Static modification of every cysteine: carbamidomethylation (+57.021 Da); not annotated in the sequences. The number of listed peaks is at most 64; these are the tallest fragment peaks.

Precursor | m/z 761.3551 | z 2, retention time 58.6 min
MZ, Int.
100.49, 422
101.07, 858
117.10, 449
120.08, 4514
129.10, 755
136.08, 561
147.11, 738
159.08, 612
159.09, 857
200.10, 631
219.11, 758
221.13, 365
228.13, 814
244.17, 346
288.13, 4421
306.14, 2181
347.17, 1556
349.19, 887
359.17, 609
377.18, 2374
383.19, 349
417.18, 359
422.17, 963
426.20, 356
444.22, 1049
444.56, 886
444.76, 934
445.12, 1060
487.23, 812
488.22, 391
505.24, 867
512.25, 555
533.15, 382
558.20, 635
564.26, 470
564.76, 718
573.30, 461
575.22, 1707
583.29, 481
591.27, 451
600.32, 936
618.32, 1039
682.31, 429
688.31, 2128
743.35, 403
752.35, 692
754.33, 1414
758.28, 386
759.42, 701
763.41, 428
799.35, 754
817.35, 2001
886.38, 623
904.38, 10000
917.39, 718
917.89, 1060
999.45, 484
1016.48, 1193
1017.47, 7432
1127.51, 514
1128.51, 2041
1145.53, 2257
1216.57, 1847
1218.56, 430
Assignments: 147.11 y1, 422.17 y3, 575.22 y4, 688.31 y5, 817.35 y6, 904.38 y7, 1017.47 y8, 1145.53 y9, 1216.57 y10, 682.31 y11^2, 159.08 b2, 306.14 b3, 377.18 b4, 505.24 b5, 618.32 b6, 129.10 y1-H2O, 558.20 y4-NH3, 799.35 y6-H2O, 886.38 y7-H2O, 999.45 y8-H2O, 1127.51 y9-H2O, 1128.51 y9-NH3, 564.26 y9-H2O^2, 564.76 y9-NH3^2, 288.13 b3-H2O, 359.17 b4-H2O, 487.23 b5-H2O, 488.22 b5-NH3, 600.32 b6-H2O, 349.19 a4, 752.35 prec-H2O^2, 200.10 internal AQ, 219.11 internal FA, 347.17 internal FAQ, 101.07 immonium Q, 120.08 immonium F
Plausible peptides: {"GTFAQLSELH(+15.99)CDK": "90%"}
Formula: C64H100N18O23S
Theoretical neutral mass: 1520.6929 Da
Bond coverage: 10 of 12
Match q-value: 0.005
Neutral mass: 1520.696 Da
Residues whose order the peaks leave open: G1-T2, C11-D12

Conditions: Source species: Homo sapiens. Global proteomics of tracheal aspirate and plasma from intubated extremely premature infants with lung injury, to find the composition and origin of lung fluid proteins and candidate biomarkers of later respiratory outcome. This deposit contains tracheal aspirate and plasma runs from different infants. Recorded for this sample: material: tracheal aspirate; clinical group: intubated premature infant with lung injury. Protease: trypsin. For these measurements the instrument was Q Exactive and fragmentation was done by HCD.